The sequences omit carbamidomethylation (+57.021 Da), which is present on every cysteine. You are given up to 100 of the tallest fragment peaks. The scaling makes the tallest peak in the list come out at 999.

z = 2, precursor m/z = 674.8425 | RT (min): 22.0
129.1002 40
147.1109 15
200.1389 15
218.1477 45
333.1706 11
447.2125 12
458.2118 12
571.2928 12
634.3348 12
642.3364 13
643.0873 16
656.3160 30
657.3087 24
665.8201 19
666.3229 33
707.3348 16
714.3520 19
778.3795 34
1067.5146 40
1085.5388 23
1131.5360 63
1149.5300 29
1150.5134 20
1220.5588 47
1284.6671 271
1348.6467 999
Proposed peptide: KAEELAM[Oxidation]LNDAK (high, 99%)
Modifications: oxidation on M7
Error: +0.0 ppm
Intensity explained: 23%
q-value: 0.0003
From protein: Protein phosphatase 1 regulatory subunit 12B (Mbs, M9NEB2)
Neutral mass: 1347.670 Da
Explained peaks: 147.1109 = y1, 218.1477 = y2, 333.1706 = y3, 447.2125 = y4, 707.3348 = y6, 778.3795 = y7, 1149.5300 = y10, 1220.5588 = y11, 200.1389 = b2, 458.2118 = b4, 571.2928 = b5, 642.3364 = b6, 1131.5360 = b10, 129.1002 = y1-H2O, 1085.5388 = y10-CH4SO, 665.8201 = parent-H2O++, 666.3229 = parent-NH3++

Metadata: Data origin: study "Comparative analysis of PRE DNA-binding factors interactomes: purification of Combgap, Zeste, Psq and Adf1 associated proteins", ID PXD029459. The origin of the sample is Drosophila melanogaster. Sample conditions: strain: S2 cells; material: nuclear extract; extract: immunoprecipitation eluate. The proteins underwent trypsin digestion. Measurements were performed with Orbitrap Fusion Lumos as the instrument.